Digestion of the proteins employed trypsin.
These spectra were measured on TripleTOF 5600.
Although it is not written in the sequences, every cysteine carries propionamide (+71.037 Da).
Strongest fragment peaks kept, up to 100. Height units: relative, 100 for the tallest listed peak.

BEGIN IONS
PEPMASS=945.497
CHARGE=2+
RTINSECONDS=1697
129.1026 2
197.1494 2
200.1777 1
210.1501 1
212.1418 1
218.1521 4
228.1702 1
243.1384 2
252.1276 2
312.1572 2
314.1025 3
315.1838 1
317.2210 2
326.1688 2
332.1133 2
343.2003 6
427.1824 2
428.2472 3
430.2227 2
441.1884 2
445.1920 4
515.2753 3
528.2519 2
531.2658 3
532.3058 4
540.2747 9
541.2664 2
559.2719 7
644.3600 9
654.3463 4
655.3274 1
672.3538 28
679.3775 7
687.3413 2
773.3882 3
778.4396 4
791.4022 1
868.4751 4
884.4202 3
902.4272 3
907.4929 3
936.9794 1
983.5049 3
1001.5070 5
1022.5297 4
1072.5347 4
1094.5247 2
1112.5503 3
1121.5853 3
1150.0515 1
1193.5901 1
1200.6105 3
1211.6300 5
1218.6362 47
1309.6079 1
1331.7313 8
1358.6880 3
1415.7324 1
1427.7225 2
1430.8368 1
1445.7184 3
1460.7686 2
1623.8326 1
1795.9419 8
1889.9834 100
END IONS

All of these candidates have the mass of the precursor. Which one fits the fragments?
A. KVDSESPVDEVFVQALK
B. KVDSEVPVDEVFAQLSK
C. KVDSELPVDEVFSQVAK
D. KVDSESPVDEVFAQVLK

C, KVDSELPVDEVFSQVAK. Matching the b and y ions to the spectrum gives 6 for A, 7 for B, 22 for C and 6 for D.

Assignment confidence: confident
Assignments:
y1-H2O	129.10
a2	200.18
y2	218.15
b2	228.17
internal PVD	312.16
y3	317.22
b3-NH3	326.17
b3	343.20
y4-NH3	428.25
b4	430.22
internal DSEL	445.19
y5-NH3	515.28
y5	532.31
b5-H2O	541.27
b5	559.27
a6	644.36
b6-H2O	654.35
b6-NH3	655.33
b6	672.35
y6	679.38
y7	778.44
b8	868.48
y8	907.49
precursor-NH3^2	936.98
b9	983.50
y9	1022.53
b10-H2O	1094.52
b10	1112.55
y10	1121.59
b11-H2O	1193.59
y11-H2O	1200.61
b11	1211.63
y11	1218.64
y12	1331.73
b12	1358.69
b13-H2O	1427.72
b13	1445.72
y13	1460.77
precursor	1889.98